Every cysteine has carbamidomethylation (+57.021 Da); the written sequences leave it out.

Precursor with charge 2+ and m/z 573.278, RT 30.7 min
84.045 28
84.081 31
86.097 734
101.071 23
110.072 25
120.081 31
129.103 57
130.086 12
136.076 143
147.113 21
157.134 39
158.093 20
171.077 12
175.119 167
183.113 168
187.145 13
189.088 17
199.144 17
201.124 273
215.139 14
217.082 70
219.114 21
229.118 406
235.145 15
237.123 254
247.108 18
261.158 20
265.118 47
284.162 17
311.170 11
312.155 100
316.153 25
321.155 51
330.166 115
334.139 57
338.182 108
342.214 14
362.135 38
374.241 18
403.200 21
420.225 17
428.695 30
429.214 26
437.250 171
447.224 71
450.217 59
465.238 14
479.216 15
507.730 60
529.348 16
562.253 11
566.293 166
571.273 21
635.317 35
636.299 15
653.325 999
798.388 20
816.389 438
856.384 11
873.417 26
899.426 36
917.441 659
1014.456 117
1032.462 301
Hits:
1. LDTYSEVYR	99%
Mods: none | Theoretical neutral mass: 1144.5401 Da | Explained intensity: 86% | From protein: 40S ribosomal protein S7 (SMACR_06672, A0A8S8ZP33) | Protein positions: 176-184 | Neutral mass: 1144.541 Da | Residues the ladder does not order: none
Labelled peaks:
84.045	imm. E-18
86.097	imm. L/I
136.076	imm. Y
158.093	y1-17
175.119	y1
189.088	internal DT-28
201.124	a2
217.082	internal DT
229.118	b2
237.123	internal TY-28
247.108	internal TY-18
265.118	internal TY
312.155	b3-18
316.153	internal SEV
321.155	y2-17
330.166	b3
338.182	y2
420.225	y3-17
437.250	y3
450.217	y7-18^2
479.216	internal YSEV
507.730	y8-18^2
562.253	b5-18
566.293	y4
635.317	y5-18
636.299	y5-17
653.325	y5
816.389	y6
899.426	y7-18
917.441	y7
1014.456	y8-18
1032.462	y8

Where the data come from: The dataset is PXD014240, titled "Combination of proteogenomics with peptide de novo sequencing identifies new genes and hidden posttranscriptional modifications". The origin of the sample is Sordaria macrospora. Protein cleavage by trypsin.